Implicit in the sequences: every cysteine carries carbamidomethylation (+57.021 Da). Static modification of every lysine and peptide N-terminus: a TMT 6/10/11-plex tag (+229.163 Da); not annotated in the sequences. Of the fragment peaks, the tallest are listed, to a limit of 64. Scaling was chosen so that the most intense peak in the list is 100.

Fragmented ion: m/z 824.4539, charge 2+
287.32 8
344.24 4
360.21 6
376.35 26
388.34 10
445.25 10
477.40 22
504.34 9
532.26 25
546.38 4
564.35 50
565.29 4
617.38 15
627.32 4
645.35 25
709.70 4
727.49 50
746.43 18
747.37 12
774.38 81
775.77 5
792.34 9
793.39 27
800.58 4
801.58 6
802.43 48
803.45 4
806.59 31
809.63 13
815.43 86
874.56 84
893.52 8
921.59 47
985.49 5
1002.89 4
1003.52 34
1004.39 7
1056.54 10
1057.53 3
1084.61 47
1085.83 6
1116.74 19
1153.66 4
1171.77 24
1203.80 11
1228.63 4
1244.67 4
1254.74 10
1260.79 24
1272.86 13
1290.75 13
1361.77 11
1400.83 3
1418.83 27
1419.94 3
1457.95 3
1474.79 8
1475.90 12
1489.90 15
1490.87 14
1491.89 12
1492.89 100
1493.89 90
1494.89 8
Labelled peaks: 376.35 is y1, 477.40 is y2, 564.35 is y3, 727.49 is y4, 874.56 is y5, 1003.52 is y6, 1116.74 is y7, 1203.80 is y8, 1260.79 is y9, 1361.77 is y10, 287.32 is b1, 388.34 is b2, 445.25 is b3, 532.26 is b4, 645.35 is b5, 774.38 is b6, 921.59 is b7, 1084.61 is b8, 1171.77 is b9, 1272.86 is b10, 546.38 is y3-H2O, 985.49 is y6-H2O, 627.32 is b5-H2O, 1153.66 is b9-H2O, 1254.74 is b10-H2O, 360.21 is a2, 504.34 is a4, 617.38 is a5, 746.43 is a6, 893.52 is a7, 1056.54 is a8, 1244.67 is a10, 815.43 is parent-H2O++, 565.29 is y3 iso1, 1004.39 is y6 iso1
Sequence: GTGSLEFYSTK (99%)
Modified residues: only the fixed ones
Calculated monoisotopic mass: 1646.8921 Da
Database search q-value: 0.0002
Source protein: Eukaryotic translation initiation factor 3 subunit B (PAPYR_5684, A0ABQ8UJ95)
Protein positions: 521-531

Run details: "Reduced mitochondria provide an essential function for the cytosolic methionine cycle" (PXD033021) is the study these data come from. organism=Paratrimastix pyriformis. Sample conditions: material: cells; tmt channels: differential centrifugation subcellular fractions (LOPIT). Proteins were digested with trypsin. Instrument: Orbitrap Fusion (fragmentation by CID). Low-resolution MS/MS; allow 0.5 m/z on fragment masses.